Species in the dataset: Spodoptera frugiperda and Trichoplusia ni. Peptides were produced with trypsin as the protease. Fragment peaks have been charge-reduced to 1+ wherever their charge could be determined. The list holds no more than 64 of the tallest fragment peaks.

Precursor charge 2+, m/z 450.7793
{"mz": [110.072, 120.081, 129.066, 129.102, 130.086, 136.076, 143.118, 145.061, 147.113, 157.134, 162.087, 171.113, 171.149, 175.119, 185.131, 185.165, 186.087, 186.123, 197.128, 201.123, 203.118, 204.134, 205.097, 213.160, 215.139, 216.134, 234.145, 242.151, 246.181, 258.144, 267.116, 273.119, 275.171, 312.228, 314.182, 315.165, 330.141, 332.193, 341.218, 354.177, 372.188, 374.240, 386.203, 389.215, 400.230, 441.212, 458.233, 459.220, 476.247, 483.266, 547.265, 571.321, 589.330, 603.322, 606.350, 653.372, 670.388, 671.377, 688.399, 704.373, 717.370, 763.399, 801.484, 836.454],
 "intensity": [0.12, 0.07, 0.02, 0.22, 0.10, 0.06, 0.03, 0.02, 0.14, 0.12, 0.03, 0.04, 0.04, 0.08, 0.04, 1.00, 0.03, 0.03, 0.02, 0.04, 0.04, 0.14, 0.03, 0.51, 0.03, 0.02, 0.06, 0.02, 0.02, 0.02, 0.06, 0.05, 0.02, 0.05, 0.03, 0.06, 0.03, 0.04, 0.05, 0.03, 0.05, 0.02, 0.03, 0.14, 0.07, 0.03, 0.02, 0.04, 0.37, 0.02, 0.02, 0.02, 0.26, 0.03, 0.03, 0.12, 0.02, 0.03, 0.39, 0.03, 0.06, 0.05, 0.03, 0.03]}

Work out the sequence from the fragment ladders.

The precursor's neutral mass is 899.544 Da, given m/z 450.7793 and charge 2+.

With water plus a proton (19.018) as the starting point, the y ladder from the C-terminus reads:
y1 147.113: +128.095 = K
y2 204.134: +57.021 = G
y3 332.193: +128.059 = Q
y4 389.215: +57.022 = G
y5 476.247: +87.032 = S
y6 589.330: +113.083 = L/I
y7 688.399: +99.069 = V
y8 801.484: +113.085 = L/I
Taking the last y ion from MH+ leaves 99.07 = V

b ladder, starting at 1.007 for a proton, read from the N-terminus:
b2 213.160: +212.153 = possibly L/I + V (order not shown)
b3 312.228: +99.068 = V

So the match is VIVLSGQGK, and its mass works out to 899.544 Da. Telling L from I takes more than these masses.

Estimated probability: 99%
Peak assignments:
- 129.102: y1-H2O
- 130.086: y1-NH3
- 145.061: int(SG)
- 147.113: y1
- 185.165: a2
- 186.087: int(GQ)
- 186.123: y2-H2O
- 201.123: int(LS)
- 204.134: y2
- 213.160: b2
- 258.144: int(LSG)
- 273.119: int(SGQ)
- 312.228: b3
- 314.182: y3-H2O
- 315.165: y3-NH3
- 330.141: int(SGQG)
- 332.193: y3
- 372.188: y4-NH3
- 386.203: int(LSGQ)
- 389.215: y4
- 458.233: y5-H2O
- 459.220: y5-NH3
- 476.247: y5
- 571.321: y6-H2O
- 589.330: y6
- 670.388: y7-H2O
- 671.377: y7-NH3
- 688.399: y7
- 801.484: y8